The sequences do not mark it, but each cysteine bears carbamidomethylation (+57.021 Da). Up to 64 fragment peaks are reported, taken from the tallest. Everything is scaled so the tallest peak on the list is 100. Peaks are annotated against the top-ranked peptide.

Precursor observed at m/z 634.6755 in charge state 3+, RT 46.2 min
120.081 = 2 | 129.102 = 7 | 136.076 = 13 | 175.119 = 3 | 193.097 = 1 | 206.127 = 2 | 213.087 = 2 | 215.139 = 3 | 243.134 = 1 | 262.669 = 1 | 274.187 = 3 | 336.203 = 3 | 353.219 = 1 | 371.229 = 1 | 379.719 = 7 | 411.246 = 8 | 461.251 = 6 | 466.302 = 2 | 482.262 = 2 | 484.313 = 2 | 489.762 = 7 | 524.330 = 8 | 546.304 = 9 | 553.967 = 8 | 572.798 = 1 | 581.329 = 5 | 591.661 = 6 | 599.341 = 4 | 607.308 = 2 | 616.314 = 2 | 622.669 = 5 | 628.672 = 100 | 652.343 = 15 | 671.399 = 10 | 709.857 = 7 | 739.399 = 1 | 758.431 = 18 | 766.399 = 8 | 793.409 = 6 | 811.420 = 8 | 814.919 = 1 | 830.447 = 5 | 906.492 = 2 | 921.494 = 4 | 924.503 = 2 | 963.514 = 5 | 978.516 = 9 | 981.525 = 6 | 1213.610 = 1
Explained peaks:
- p-H2O+++, 628.672
- y(6), 758.431
- y(11)++, 652.343
- imm. Y, 136.076
- y(5), 671.399
- y(9)++, 546.304
- y(8), 978.516
- y(3), 411.246
- y(14)+++, 553.967
- y(4), 524.330
- y(13)++, 766.399
- b(7), 811.420
- y(8)++, 489.762
- y(12)++, 709.857
- y(6)++, 379.719
- y(7)++, 461.251
- b(9), 981.525
- y(15)+++, 591.661
- b(7)-H2O, 793.409
- b(5)-H2O, 581.329
- y(14)++, 830.447
- b(9)-H2O, 963.514
- y(7), 921.494
- b(5), 599.341
- y(2), 274.187
- a(2), 215.139
- y(1), 175.119
- y(5)++, 336.203
- imm. F, 120.081
- b(11)-H2O++, 607.308
- b(4)-H2O, 466.302
- b(4), 484.313
- b(9)-H2O++, 482.262
- y(3)++, 206.127
- b(8)-H2O, 906.492
- b(11)++, 616.314
- internal DP, 213.087
- b(8), 924.503
- y(4)++, 262.669
- b(3), 371.229
- b(10)++, 572.798
- b(2), 243.134
- b(11)-H2O, 1213.610
- b(14)++, 814.919
- b(3)-H2O, 353.219
Sequence: ELKIDPDLGYSFLHVR
Certainty: 99%
Mods: none
Elemental formula: C88H136N22O25
Calculated monoisotopic mass: 1901.0047 Da
Error: -0.0 ppm
Order not shown by the fragments: P6-D7

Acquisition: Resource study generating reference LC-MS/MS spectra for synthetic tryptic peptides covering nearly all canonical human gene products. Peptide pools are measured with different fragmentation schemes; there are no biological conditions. The spectra were recorded with HCD fragmentation. Sample: chemically synthesised peptides.